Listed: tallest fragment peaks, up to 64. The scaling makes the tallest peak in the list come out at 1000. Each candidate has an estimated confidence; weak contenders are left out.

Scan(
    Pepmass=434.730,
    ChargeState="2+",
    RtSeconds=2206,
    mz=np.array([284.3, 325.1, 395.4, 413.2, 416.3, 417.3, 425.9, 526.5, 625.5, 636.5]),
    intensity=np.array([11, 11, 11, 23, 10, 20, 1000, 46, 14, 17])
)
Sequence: ENVLEHK - 0.95
PTMs: none | Share of listed intensity explained: 93% | Cleavages seen: 3 of 6 | Termini: one end was not made by the enzyme | Residues the ladder does not order: E1-V3, H6-K7
Peaks accounted for:
m/z 284.3: y2 +HK
m/z 413.2: y3 +E
m/z 526.5: y4 +L
m/z 425.9: parent-H2O 2+

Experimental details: Source species: Magallana gigas. Experimental condition: material: gill mitochondria. Enzymatic digestion was performed using trypsin. Fragmented using CID. Fragment m/z values are accurate only to about 0.5.